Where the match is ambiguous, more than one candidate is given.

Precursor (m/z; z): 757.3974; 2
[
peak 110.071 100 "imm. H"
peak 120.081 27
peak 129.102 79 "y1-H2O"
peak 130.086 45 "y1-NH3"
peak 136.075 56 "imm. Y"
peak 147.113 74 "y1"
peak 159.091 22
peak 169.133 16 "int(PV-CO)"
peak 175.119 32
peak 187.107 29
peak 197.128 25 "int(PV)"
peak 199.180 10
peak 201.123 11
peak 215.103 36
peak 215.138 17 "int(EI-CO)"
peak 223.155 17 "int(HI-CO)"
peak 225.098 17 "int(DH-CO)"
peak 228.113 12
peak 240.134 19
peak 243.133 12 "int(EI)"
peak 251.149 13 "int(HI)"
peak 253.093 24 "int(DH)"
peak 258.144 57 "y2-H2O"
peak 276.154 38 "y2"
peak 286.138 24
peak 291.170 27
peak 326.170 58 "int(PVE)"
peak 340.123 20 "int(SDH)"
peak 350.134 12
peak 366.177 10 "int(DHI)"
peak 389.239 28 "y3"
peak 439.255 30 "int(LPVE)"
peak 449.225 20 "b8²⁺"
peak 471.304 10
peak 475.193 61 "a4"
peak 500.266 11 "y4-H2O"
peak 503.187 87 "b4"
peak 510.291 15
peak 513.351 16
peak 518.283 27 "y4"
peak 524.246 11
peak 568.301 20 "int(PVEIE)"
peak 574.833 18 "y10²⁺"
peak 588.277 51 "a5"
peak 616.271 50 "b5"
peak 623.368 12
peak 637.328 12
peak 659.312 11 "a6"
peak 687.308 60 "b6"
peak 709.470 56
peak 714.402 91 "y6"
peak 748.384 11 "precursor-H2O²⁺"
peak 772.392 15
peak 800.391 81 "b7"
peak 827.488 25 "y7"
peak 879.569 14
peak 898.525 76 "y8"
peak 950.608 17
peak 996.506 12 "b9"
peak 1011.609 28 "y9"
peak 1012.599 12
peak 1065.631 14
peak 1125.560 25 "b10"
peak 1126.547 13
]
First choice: YSDHIALPVEIEK
Assignment confidence: high
Not ruled out: none close
Monoisotopic mass: 1512.7824 Da
Mass error: -1.4 ppm
Bond coverage: 10 of 12
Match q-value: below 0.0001
Measured neutral mass: 1512.780 Da
Order taken from the database: Y1-D3

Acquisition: This one is from Salmonella enterica subsp. enterica serovar Cerro. Pull-down of proteins from Salmonella enterica serovar Cerro 87 lysate using biotinylated DNA probes with or without phosphorothioate (PT) modification. The design compares proteins bound to the PT-modified probe (B12) with those bound to the non-PT probe (B34), which has the same sequence. The sample: strain: Cerro 87; material: cell lysate pull-down; medium: LB; treatment: PT-modified DNA probe B12 pull-down. Enzyme: trypsin. MS used: Q Exactive.